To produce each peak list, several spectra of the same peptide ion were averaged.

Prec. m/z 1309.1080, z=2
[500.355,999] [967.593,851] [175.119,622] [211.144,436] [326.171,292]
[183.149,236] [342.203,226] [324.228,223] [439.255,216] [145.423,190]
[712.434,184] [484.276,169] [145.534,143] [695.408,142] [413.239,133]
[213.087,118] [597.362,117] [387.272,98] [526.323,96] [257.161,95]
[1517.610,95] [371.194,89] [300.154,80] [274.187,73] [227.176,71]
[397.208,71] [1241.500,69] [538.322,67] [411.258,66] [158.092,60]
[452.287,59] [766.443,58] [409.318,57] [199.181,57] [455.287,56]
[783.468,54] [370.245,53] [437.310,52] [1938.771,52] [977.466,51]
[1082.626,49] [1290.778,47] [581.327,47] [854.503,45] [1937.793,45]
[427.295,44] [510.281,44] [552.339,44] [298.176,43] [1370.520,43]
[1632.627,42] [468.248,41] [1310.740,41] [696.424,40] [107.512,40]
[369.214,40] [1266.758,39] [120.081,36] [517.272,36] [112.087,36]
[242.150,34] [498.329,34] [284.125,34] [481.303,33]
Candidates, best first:
- IPLLQNGT(+162.05)FDFECGSTTNNVER [fairly high]
Mods: a hexose on T8; Chemical formula: C111H173N29O42S; Bond coverage: 6 of 21; Organism: Escherichia coli; Order not fixed by the main ion series: I1-P2, Q5-C13, G14-N18, N19-E21
Labelled peaks: 112.087 is imm R-NH3, 120.081 is imm F, 158.092 is y1-NH3, 175.119 is y1, 183.149 is a2, 211.144 is b2, 324.228 is b3, 409.318 is a4, 437.310 is b4, 452.287 is int. PLLQ, 517.272 is y4, 977.466 is y9

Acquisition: The biological source of the sample is Escherichia coli. Ion dissociation was performed by HCD.